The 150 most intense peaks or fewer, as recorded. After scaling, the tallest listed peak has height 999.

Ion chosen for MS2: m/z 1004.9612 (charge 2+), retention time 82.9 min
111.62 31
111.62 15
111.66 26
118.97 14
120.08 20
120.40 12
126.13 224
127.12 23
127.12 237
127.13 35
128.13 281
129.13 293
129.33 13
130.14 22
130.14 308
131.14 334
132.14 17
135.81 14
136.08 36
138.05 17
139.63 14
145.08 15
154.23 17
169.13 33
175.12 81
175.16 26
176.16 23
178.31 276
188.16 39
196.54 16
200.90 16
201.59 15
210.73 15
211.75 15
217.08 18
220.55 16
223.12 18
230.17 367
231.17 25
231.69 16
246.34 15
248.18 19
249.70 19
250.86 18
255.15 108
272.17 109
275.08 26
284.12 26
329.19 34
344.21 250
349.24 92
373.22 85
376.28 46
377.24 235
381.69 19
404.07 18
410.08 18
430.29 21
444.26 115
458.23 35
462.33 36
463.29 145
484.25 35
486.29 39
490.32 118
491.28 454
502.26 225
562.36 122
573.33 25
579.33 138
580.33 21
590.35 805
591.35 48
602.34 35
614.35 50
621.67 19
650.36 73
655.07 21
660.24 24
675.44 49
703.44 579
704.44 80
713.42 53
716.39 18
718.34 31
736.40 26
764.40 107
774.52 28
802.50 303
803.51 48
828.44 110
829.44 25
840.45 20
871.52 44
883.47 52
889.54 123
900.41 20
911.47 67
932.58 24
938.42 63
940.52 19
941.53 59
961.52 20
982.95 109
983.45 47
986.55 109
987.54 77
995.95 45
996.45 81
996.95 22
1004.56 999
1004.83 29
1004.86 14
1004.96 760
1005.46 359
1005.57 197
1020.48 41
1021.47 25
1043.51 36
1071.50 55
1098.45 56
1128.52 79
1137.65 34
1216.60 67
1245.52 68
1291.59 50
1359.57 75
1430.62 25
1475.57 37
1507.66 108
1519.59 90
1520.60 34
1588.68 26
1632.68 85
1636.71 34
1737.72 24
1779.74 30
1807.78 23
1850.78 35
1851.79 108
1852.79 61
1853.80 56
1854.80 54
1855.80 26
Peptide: (+229.16)-FIC(+57.02)NFC(+57.02)GYTDETPR
Confidence: 99%
Monoisotopic mass: 2007.9022 Da
Precursor mass error: +2.8 ppm
Matched intensity: 45%
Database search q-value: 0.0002
Precursor neutral mass: 2007.908 Da
Labelled peaks: 120.08 imm(F), 126.13 reporter ion, 127.12 reporter ion, 127.12 reporter ion, 127.13 reporter ion, 128.13 reporter ion, 129.13 reporter ion, 130.14 reporter ion, 130.14 reporter ion, 131.14 reporter ion, 132.14 reporter ion isotope, 136.08 imm(Y), 175.12 y1, 230.17 whole tag, 231.17 whole tag isotope, 255.15 y2-NH3, 272.17 y2, 349.24 a1, 373.22 y3, 377.24 b1, 462.33 a2, 484.25 y4-H2O, 490.32 b2, 502.26 y4, 650.36 b3, 718.34 y6, 736.40 a4, 764.40 b4, 883.47 a5, 911.47 b5, 938.42 y8, 995.95 p-H2O 2+, 996.45 p-NH3 2+, 996.95 p-NH3 2+ isotope, 1004.96 p 2+, 1005.46 p 2+ isotope, 1043.51 a6, 1071.50 b6, 1098.45 y9, 1128.52 b7, 1245.52 y10, 1291.59 b8, 1359.57 y11, 1507.66 b10, 1519.59 y12, 1520.60 y12 isotope, 1632.68 y13, 1636.71 b11

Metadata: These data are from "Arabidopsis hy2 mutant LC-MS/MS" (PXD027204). The sample analysed here came from Arabidopsis thaliana. The study asks how the phytochromobilin synthase gene HY2 takes part in the salt stress response of Arabidopsis. Seedlings of wild type (Col-4) and the hy2 mutant were treated with 200 mM NaCl or water (mock) for 5 h. Proteins were compared by TMT6-labelled quantitative proteomics with peptide pre-fractionation. Sample conditions: strain: Col-4; material: seedlings; genotype: wild type; medium: half-strength Murashige and Skoog, 1% sucrose, agar; fraction: 5. Enzyme: trypsin. The fragmentation method was HCD, and the measurements were made on Orbitrap Fusion Lumos.